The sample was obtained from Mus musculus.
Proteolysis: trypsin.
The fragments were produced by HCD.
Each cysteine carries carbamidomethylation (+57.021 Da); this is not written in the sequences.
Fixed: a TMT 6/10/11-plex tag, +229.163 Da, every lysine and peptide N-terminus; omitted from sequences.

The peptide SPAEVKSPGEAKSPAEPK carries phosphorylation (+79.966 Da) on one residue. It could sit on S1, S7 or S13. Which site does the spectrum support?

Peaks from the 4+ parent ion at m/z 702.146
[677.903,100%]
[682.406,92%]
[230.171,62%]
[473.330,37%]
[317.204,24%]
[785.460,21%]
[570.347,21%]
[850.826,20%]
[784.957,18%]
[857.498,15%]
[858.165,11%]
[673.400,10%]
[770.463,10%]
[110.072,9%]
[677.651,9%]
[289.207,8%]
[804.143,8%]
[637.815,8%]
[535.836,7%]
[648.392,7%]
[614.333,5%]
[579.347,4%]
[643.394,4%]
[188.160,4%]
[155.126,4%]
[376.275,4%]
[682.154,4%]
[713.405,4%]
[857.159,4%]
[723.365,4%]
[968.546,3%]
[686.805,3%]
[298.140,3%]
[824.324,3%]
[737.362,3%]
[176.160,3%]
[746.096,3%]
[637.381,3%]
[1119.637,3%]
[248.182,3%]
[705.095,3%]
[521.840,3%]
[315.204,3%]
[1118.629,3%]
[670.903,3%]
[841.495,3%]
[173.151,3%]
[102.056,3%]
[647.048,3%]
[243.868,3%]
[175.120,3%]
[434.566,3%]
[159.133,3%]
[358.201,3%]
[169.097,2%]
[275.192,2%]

Site: S7. Peptide: SPAEVKS(+79.97)PGEAKSPAEPK. S7, not S1, is consistent with b1 at 317.204, b6++ at 535.836 and b4 at 614.333. The site that agrees with y8++ at 643.394, y11++ at 784.957 and y6 at 857.498 is S7 and not S13.

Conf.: confident, 99%
Peaks accounted for: {"E immonium": 102.056, "intact tag": 230.171, "a1": 289.207, "int PAE": 298.140, "b1": 317.204, "y1": 376.275, "y2": 473.330, "b6++": 535.836, "b7-H3PO4++": 570.347, "b4": 614.333, "y8++": 643.394, "y4": 673.400, "parent-H3PO4++++": 677.651, "b5": 713.405, "y5": 770.463, "y11++": 784.957, "y11++ iso1": 785.460, "y6": 857.498}